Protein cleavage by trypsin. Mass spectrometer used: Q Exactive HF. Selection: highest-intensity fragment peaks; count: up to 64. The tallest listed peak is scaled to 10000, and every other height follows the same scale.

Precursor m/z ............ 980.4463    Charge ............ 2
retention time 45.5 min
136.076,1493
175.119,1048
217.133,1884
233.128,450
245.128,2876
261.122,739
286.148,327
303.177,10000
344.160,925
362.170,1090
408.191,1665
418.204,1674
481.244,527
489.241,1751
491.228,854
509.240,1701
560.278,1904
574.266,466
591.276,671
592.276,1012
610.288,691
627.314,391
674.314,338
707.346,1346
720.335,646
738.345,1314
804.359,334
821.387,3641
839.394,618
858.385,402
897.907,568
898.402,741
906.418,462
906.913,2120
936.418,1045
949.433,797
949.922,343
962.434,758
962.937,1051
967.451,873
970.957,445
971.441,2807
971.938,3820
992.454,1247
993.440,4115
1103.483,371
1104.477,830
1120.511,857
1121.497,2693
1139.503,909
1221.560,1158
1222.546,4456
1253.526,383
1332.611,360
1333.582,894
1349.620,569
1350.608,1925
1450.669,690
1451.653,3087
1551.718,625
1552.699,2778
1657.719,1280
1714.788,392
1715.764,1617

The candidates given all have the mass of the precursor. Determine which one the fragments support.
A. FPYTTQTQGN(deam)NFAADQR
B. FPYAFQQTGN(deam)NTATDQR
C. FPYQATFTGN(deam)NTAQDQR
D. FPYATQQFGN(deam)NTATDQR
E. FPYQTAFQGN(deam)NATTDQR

Answer: A

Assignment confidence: 99%
Ions assigned: y1 +R (175.119) | y2 +Q (303.177) | y3 +D (418.204) | y4 +A (489.241) | y5 +A (560.278) | y6 +F (707.346) | y7 +N (821.387) | y8 +N(deam) (936.418) | y9 +G (993.440) | y10 +Q (1121.497) | y11 +T (1222.546) | y12 +Q (1350.608) | y13 +T (1451.653) | y14 +T (1552.699) | y15 +Y (1715.764) | y15++ (858.385) | y16++ +P (906.913) | b2 +FP (245.128) | b3 +Y (408.191) | b4 +T (509.240) | b5 +T (610.288) | b6 +Q (738.345) | b7 +T (839.394) | b8 +Q (967.451) | b10 +GN(deam) (1139.503) | b15 (1657.719) | y2-NH3 (286.148) | y7-NH3 (804.359) | y10-H2O (1103.483) | y10-NH3 (1104.477) | y12-NH3 (1333.582) | y16-H2O++ (897.907) | y16-NH3++ (898.402) | b4-H2O (491.228) | b5-H2O (592.276) | b6-H2O (720.335) | b8-H2O (949.433) | a2 (217.133) | a4 (481.244) | precursor-H2O++ (971.441) | precursor-NH3++ (971.938) | PY-CO internal (233.128) | PY internal (261.122) | PYT-H2O internal (344.160) | PYT internal (362.170) | PYTTQ internal (591.276) | imm. Y (136.076)